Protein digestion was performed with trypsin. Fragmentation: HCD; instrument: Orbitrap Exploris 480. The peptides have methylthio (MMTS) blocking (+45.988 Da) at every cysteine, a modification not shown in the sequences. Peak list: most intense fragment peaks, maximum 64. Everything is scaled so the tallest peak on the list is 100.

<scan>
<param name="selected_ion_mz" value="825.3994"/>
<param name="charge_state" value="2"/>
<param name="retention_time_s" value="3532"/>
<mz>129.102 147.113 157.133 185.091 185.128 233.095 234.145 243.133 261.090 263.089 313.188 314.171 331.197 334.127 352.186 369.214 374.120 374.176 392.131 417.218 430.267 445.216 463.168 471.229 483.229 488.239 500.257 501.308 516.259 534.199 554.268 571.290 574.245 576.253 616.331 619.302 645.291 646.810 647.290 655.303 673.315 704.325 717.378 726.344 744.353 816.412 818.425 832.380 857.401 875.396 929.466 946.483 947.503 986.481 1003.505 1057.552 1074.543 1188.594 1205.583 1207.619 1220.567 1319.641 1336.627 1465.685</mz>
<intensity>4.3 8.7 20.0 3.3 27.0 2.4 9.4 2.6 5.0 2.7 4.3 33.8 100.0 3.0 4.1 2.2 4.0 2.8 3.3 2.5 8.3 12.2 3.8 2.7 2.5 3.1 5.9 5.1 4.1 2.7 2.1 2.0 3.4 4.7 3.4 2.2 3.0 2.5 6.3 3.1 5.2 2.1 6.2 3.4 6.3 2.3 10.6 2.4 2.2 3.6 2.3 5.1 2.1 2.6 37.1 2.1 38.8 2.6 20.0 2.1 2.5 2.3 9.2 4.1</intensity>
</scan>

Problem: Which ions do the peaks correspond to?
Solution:
ion	m/z
y1	147.113
y2	234.145
y3	331.197
y4	430.267
y5	501.308
y6	616.331
y7	717.378
y8	818.425
y9	946.483
y10	1003.505
y11	1074.543
y12	1205.583
y13	1336.627
b2	185.128
b3	314.171
b4	445.216
b5	576.253
b6	647.290
y1-H2O	129.102
y3-H2O	313.188
y9-NH3	929.466
y10-NH3	986.481
a2	157.133
a4	417.218
int PS	185.091
int EM-CO	233.095
int LE	243.133
int EM	261.090
int MM	263.089
int MMA	334.127
int EMM-H2O	374.120
int LEM	374.176
int EMM	392.131
int EMMA	463.168

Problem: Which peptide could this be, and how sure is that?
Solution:
1. ALEMMAGQTTDAVPSK (very strong, 99%)

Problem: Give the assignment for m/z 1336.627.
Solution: m/z 1336.627: y13, the last 13 residues (MMAGQTTDAVPSK), charge 1+.